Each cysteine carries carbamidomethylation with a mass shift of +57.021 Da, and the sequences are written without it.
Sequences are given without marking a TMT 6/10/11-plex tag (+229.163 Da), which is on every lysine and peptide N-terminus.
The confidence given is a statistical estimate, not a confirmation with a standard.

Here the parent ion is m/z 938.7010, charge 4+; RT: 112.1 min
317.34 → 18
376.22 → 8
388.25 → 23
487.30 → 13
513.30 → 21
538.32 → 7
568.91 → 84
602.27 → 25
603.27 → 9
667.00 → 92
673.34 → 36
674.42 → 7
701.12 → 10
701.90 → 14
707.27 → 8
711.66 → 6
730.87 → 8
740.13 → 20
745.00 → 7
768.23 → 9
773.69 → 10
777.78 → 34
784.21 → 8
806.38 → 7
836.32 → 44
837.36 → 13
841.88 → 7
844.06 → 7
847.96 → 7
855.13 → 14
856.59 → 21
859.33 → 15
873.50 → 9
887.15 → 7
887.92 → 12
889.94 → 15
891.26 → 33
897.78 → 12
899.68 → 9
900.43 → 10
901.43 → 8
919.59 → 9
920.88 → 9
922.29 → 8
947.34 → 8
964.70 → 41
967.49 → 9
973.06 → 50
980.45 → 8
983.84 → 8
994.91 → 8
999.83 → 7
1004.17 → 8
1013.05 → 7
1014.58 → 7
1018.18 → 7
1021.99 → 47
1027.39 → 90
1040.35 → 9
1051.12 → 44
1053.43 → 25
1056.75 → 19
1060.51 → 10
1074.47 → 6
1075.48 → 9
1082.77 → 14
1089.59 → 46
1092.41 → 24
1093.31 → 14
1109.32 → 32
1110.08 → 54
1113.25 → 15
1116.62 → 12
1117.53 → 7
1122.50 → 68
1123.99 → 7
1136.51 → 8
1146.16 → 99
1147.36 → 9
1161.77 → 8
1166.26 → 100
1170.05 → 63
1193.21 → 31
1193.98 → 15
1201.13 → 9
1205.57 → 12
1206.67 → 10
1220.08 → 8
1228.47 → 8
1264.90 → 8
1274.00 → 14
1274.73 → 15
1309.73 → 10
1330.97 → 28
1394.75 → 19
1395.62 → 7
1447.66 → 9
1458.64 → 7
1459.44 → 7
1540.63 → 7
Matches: {"APDPEGLARPVS(+79.97)PDS(+79.97)PEIISELQQYADVAAAR": "very strong, 98%"}
Molecular formula: C154[13C]4H254N41[15N]O59P2
Explained intensity: 37%
Protein: Helicase ARIP4 (RAD54L2, Q9Y4B4)
Residues: 1158-1189
Protein's organism: Homo sapiens
Residues whose order the peaks leave open: A1-D3, P4-R9, P10-V11, S12-D14, S15-E17, S20-E21, A29-R32
Ion assignments:
1166.26 b19++
667.00 b11++
568.91 b9++
836.32 y8
673.34 y7
891.26 b15-H3PO4++
1109.32 b18++
602.27 y6
1053.43 b17++
1092.41 y10
388.25 y4
513.30 b3
856.59 b14++
1394.75 b23++
1274.00 b21++
1093.31 y10 13C
837.36 y8 13C
487.30 y5
1205.57 y11
1206.67 y11 13C
1060.51 b18-H3PO4++
603.27 y6 13C
1075.48 y10-NH3
1136.51 b9
1004.17 b17-H3PO4++
1161.77 y21-H3PO4++
1458.64 b24++
674.42 y7 13C
1074.47 y10-H2O

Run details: Sample species: Homo sapiens. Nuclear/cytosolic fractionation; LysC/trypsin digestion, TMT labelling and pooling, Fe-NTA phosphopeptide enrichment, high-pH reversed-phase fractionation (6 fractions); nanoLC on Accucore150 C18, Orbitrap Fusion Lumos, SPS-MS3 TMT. Sample conditions: strain: HEK293T; material: cells; extract: phosphopeptide enrichment (Fe-NTA); fraction: 5. The digesting enzyme was trypsin. The fragmentation method was CID, and the measurements were made on Orbitrap Fusion Lumos. Low-resolution MS/MS; allow 0.5 m/z on fragment masses.